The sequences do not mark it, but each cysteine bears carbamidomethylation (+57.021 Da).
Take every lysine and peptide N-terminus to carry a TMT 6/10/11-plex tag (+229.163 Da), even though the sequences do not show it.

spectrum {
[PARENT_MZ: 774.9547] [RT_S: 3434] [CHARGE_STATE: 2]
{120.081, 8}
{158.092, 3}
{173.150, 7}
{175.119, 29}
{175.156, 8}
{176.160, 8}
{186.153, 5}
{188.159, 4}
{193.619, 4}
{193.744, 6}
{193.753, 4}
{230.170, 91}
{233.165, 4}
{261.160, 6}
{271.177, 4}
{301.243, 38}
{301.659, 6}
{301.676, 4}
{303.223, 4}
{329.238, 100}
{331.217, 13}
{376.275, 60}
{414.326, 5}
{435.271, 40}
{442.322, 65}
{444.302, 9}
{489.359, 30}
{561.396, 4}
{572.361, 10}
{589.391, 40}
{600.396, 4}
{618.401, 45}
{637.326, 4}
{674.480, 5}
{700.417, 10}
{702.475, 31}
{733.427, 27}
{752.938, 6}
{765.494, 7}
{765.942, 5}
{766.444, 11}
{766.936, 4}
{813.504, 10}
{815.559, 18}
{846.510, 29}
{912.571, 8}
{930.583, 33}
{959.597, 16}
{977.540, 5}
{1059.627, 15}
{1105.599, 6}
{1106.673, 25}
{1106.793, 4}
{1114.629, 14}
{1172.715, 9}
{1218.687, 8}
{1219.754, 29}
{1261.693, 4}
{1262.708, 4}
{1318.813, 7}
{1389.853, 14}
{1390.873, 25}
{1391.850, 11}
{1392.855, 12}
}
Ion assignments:
175.12  y1
435.27  y3
637.33  y5
977.54  y8
1105.60  y9
1218.69  y10
331.22  b1
444.30  b2
572.36  b3
700.42  b4
813.50  b5
912.57  b6
1114.63  b8
1261.69  b9
158.09  y1-NH3
271.18  y2-NH3
303.22  a1
765.94  prec-H2O 2+
766.44  prec-NH3 2+
120.08  immonium F
230.17  cleaved tag
Match: TIQQLVSDFLR
How sure: high
Modifications: only the fixed ones; Error: +4.8 ppm; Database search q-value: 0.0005; Stretches of unproven order: S7-D8
Likely co-fragmented peptide: VIFLLDEIK [z=2] - y1 376.28, b2 442.32, y2 489.36, b3 589.39, y3 618.40, b4 702.48, y4 733.43, b5 815.56, y5 846.51, b6 930.58, y6 959.60, b7 1059.63, b8 1172.72, y8 1219.75

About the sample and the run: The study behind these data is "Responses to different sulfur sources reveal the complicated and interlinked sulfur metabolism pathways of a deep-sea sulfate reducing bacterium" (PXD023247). Biological source: Oceanidesulfovibrio marinus. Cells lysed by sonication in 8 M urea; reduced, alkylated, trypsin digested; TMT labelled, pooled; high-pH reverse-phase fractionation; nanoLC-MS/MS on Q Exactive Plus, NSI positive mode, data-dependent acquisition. Experimental condition: run type: fraction series; strain: CS1; material: cells. The peptides come from proteins digested with trypsin. Which instrument and fragmentation? Q Exactive Plus and HCD.